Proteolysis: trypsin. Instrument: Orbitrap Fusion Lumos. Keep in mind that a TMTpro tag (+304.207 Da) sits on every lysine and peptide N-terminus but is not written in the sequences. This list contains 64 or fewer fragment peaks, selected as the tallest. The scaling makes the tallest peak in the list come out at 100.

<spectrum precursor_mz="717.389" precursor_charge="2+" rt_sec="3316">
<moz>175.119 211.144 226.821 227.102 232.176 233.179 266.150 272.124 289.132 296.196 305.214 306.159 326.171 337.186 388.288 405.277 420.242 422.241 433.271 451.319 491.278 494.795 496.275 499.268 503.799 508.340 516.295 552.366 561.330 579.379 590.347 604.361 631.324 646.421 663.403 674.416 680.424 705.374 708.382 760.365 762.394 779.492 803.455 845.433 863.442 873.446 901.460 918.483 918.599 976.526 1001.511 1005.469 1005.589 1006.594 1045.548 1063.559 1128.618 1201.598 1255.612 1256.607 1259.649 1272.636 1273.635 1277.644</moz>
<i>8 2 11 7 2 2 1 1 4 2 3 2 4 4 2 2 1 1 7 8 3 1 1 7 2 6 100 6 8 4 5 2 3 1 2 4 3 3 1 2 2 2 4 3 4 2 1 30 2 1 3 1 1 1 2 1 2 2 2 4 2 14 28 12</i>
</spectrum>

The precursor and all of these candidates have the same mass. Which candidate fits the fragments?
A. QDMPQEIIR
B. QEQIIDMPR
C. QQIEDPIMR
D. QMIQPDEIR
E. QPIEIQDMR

The answer is QQIEDPIMR, option C. Number of matched b and y ions: 4 for A, 6 for B, 14 for C, 4 for D and 6 for E.

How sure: high, 99%
What each peak is: {"y1": 175.119, "y2": 306.159, "y4": 516.295, "y5": 631.324, "y6": 760.365, "y7": 873.446, "y8": 1001.511, "b1": 433.271, "b2": 561.330, "b3": 674.416, "b4": 803.455, "b5": 918.483, "b7": 1128.618, "b8": 1259.649, "y2-NH3": 289.132, "y4-NH3": 499.268, "b5-NH3": 901.460, "a1": 405.277, "a3": 646.421, "prec-H2O(2+)": 708.382, "int PI": 211.144, "int DPI": 326.171, "tag ion": 305.214}